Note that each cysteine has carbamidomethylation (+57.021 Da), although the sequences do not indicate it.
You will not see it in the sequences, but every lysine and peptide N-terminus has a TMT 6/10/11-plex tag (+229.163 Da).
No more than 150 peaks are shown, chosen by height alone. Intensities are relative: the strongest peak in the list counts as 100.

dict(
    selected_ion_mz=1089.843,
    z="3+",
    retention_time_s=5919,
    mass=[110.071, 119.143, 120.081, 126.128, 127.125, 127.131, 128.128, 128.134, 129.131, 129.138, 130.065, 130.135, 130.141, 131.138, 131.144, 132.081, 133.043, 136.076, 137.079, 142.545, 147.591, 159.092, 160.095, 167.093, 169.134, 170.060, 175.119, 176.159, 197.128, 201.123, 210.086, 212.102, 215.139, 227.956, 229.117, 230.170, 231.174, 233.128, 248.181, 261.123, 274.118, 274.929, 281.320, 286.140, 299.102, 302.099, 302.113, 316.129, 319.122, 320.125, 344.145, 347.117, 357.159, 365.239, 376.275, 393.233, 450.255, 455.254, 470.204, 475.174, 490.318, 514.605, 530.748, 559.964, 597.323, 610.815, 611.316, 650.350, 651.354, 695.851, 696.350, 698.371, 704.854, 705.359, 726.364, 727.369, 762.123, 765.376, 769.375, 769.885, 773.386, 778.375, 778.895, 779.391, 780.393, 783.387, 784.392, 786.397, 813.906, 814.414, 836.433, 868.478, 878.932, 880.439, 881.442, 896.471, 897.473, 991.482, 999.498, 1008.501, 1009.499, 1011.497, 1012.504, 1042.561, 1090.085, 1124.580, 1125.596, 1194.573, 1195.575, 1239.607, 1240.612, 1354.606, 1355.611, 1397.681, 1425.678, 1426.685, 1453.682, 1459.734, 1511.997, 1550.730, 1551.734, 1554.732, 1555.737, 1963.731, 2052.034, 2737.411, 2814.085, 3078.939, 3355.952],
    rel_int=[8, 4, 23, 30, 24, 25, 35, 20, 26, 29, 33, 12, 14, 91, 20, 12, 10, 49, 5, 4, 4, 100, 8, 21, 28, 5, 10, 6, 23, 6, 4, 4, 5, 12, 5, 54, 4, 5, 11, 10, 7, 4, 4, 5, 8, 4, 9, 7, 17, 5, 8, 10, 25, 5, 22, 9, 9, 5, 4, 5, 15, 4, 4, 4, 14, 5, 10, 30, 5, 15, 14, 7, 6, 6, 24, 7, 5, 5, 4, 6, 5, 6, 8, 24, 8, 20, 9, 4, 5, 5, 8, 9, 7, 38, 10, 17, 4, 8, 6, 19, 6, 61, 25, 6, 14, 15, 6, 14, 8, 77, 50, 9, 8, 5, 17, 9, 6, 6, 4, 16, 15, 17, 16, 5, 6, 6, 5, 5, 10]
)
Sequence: YGFEGLDLDWEYPVCWQTECNK
Reliability: 99%
Modified residues: only the fixed ones
Chemical formula: C143[13C]8H213N31[15N]2O44S2
Calculated monoisotopic mass: 3266.5095 Da
Share of listed intensity explained: 78%
From protein: Probable chitinase 10 (Cht10, Q9W5U2)
Residues: 1077-1098
Explained peaks:
- 376.275: y1
- 490.318: y2
- 650.350: y3
- 779.391: y4
- 880.439: y5
- 1008.501: y6
- 1194.573: y7
- 1354.606: y8
- 1453.682: y9
- 1550.730: y10
- 393.233: b1
- 450.255: b2
- 597.323: b3
- 726.364: b4
- 783.387: b5
- 896.471: b6
- 1011.497: b7
- 1124.580: b8
- 1239.607: b9
- 1425.678: b10
- 1554.732: b11
- 765.376: b5-H2O
- 365.239: a1
- 698.371: a4
- 868.478: a6
- 169.134: internal PV-CO
- 197.128: internal PV
- 201.123: internal LD-CO
- 229.117: internal LD
- 233.128: internal YP-CO
- 261.123: internal YP
- 274.118: internal DW-CO
- 286.140: internal GLD
- 302.113: internal DW
- 316.129: internal WE
- 319.122: internal CW-CO
- 344.145: internal DLD
- 347.117: internal CW
- 357.159: internal PVC
- 475.174: internal CWQ
- 120.081: immonium F
- 133.043: immonium C(cam)
- 136.076: immonium Y
- 159.092: immonium W
- 230.170: intact tag
- 126.128: reporter
- 127.125: reporter
- 127.131: reporter
- 128.128: reporter
- 128.134: reporter
- 129.131: reporter
- 129.138: reporter
- 130.135: reporter
- 130.141: reporter
- 131.138: reporter
- 131.144: reporter
- 137.079: immonium Y isotope
- 160.095: immonium W isotope
- 231.174: intact tag isotope
- 320.125: internal CW-CO isotope
- 651.354: y3 isotope
- 727.369: b4 isotope
- 780.393: y4 isotope
- 784.392: b5 isotope
- 881.442: y5 isotope
- 897.473: b6 isotope
- 1009.499: y6 isotope
- 1012.504: b7 isotope
- 1195.575: y7 isotope
- 1240.612: b9 isotope
- 1355.611: y8 isotope
- 1426.685: b10 isotope
- 1551.734: y10 isotope
- 1555.737: b11 isotope

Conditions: Sample species: Drosophila melanogaster. Recorded for this sample: material: embryos; time: 18-24 h after egg laying; extract: anti-HA immunoprecipitation; mixed conditions: BRWD3-HA IP and Oregon-R control IP, 3 replicates each. enzyme=trypsin. Which instrument and fragmentation? Orbitrap Fusion and HCD.